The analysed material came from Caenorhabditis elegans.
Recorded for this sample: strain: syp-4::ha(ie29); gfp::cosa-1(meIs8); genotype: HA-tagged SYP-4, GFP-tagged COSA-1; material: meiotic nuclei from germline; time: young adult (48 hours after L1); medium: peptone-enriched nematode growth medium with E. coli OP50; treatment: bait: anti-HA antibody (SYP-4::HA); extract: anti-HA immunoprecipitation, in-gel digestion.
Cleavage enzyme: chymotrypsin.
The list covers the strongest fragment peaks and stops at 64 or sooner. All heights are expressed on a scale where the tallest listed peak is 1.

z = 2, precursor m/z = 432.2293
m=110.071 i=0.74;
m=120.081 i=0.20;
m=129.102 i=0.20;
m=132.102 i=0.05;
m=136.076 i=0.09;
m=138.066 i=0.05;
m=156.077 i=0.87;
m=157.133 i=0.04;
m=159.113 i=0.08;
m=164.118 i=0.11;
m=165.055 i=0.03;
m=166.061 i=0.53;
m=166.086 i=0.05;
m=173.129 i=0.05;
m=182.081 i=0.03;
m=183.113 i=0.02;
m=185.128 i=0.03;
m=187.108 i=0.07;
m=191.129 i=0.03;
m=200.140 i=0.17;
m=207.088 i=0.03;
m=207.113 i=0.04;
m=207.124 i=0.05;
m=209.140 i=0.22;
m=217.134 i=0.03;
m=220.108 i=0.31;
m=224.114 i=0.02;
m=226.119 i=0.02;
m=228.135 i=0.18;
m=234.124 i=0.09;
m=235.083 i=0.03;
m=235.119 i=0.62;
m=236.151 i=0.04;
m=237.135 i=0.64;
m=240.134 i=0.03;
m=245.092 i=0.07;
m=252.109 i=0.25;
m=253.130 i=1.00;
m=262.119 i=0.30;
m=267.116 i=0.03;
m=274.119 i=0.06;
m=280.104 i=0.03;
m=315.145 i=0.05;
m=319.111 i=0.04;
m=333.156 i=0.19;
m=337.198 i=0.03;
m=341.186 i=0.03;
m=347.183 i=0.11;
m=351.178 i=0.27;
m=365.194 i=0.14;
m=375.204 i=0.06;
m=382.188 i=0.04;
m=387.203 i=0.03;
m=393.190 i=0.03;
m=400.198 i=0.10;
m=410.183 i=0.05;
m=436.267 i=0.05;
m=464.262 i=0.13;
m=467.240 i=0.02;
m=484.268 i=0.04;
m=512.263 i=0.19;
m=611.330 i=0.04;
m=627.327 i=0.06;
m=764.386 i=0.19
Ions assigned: 156.077: y1; 253.130: y2; 400.198: y3; 627.327: y5; 764.386: y6; 237.135: b2; 351.178: b3; 464.262: b4; 611.330: b5; 138.066: y1-H2O; 235.119: y2-H2O; 382.188: y3-H2O; 209.140: a2; 436.267: a4; 200.140: int NI-CO; 224.114: int HN-CO; 228.135: int NI; 252.109: int HN; 365.194: int HNI; 375.204: int NIF; 512.263: int HNIF; 110.071: imm(H); 120.081: imm(F)
Peptide matches:
- VHNIFPH: very high, 99%
Mods: none; Error: -1.1 ppm; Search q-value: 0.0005; Protein: Inorganic pyrophosphatase 1 (pyp-1, Q18680); Residues: 224-230